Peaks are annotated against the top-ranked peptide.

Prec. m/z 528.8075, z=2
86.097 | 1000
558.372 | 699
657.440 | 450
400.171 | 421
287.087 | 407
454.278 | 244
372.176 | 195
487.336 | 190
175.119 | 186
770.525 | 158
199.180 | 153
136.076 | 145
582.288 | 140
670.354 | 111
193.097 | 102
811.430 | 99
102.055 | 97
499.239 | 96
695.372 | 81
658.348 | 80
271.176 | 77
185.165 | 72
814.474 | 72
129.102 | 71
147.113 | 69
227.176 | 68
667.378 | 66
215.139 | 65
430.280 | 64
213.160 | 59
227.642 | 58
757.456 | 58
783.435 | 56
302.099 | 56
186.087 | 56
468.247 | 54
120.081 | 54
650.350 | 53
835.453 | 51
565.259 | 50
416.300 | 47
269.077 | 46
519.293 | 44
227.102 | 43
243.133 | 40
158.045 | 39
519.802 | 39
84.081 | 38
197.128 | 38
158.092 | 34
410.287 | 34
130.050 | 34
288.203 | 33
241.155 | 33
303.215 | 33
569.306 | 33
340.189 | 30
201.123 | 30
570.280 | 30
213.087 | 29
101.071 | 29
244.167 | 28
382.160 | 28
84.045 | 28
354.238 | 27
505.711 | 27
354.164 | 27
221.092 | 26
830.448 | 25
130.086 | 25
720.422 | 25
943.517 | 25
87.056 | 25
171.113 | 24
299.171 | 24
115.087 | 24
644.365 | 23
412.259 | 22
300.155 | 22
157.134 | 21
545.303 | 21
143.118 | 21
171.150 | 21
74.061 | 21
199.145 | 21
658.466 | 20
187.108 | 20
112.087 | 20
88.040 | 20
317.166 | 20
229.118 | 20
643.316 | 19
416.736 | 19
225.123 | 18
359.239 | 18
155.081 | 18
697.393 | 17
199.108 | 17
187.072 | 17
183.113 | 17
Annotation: y1+ +K at 147.113, y2+ +R at 303.215, y3+ +I at 416.300, y4+ +A at 487.336, y5+ +A at 558.372, y6+ +V at 657.440, y7+ +L at 770.525, b1+ +(fo)-E at 158.045, b2+ +E at 287.087, b3+ +L at 400.171, b4+ +V at 499.239, b5+ +A at 570.280, y1-H2O+ at 129.102, y1-NH3+ at 130.086, y5-NH3++ at 271.176, b2-H2O+ at 269.077, b3-H2O+ at 382.160, a1+ at 130.050, a3+ at 372.176, precursor-H2O++ at 519.802, int VA-CO at 143.118, int VA at 171.113, int LV-CO at 185.165, int LV at 213.160, int EL-CO at 215.139, int EL-H2O at 225.123, int EL at 243.133, immonium E-H2O at 84.045, immonium K-NH3 at 84.081, immonium L/I at 86.097, immonium E at 102.055, immonium R-NH3 at 112.087
Possible identities:
#1 (fo)-EELVAAIRK [fairly high, 85%]
Modifications: formylation on the N-terminus
Elemental formula: C46H81N13O15
Mass error: +2.8 ppm
Intensity explained: 59%
Bonds covered: 8 of 8
Observed mass: 1055.600 Da
Order not shown by the fragments: none

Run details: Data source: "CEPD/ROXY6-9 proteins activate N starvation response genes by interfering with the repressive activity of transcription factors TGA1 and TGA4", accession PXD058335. The sample derives from Arabidopsis thaliana. Conditions of this sample: strain: Col-0; material: root; treatment: biotin 150 µM, 1 h; extract: streptavidin pull-down of biotinylated proteins. Protein digestion was performed with trypsin. Spectra were acquired on Q Exactive HF. Peaks come from MaxQuant's processed lists, in which most multiply charged fragments are given as 1+.